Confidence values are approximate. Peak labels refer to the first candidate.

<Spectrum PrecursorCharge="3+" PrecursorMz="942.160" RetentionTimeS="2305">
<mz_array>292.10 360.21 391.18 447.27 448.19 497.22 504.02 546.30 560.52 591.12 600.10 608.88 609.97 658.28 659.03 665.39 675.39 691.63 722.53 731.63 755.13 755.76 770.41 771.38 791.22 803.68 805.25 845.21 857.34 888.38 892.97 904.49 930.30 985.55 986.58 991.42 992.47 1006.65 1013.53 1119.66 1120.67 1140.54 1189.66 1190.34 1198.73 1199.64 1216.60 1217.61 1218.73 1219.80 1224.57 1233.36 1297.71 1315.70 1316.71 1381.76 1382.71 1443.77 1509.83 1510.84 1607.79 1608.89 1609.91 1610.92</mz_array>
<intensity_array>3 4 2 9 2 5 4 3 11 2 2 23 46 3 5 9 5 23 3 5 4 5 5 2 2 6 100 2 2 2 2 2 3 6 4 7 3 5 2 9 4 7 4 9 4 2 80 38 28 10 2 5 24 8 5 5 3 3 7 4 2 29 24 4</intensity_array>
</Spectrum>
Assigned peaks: 360.21 y4 | 447.27 y5 | 448.19 y5+i | 497.22 b3 | 546.30 y6 | 560.52 y11²⁺ or b9²⁺ | 608.88 y12²⁺ | 609.97 b10²⁺ | 665.39 b5 | 675.39 y7 | 691.63 b11²⁺ | 722.53 y14²⁺ | 805.25 b13²⁺ | 904.49 y9 | 991.42 y10 | 992.47 y10+i | 1006.65 b8 | 1119.66 b9 or y11 | 1189.66 b20²⁺ | 1216.60 y12 | 1217.61 y12+i | 1233.36 b21²⁺ | 1315.70 y13 | 1381.76 b11 | 1382.71 b11+i | 1443.77 y14 | 1509.83 b12 | 1510.84 b12+i | 1608.89 b13 | 1609.91 b13+i
Putative peptide: [TMT6plex]-PGLPAPDELVYQVPQSTQEVSGAGR 0.99
Mods: a TMT 6/10/11-plex tag on the N-terminus | Share of listed intensity explained: 74% | Bond coverage: 13 of 24 | Protein: Discoidin, CUB and LCCL domain-containing protein 2 (DCBLD2, Q96PD2) | Organism: Homo sapiens | Order not shown by the fragments: P1-L3, P4-A5, P6-E8, L9-V10, P14-Q15, T17-Q18, G22-R25

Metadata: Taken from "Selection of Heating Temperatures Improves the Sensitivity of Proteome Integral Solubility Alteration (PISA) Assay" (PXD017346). Sample: Homo sapiens. Conditions of this sample: material: cell line lysate. The protease here was trypsin. These are CID spectra acquired on Orbitrap Fusion. MS2 resolution: low (0.5 m/z tolerance).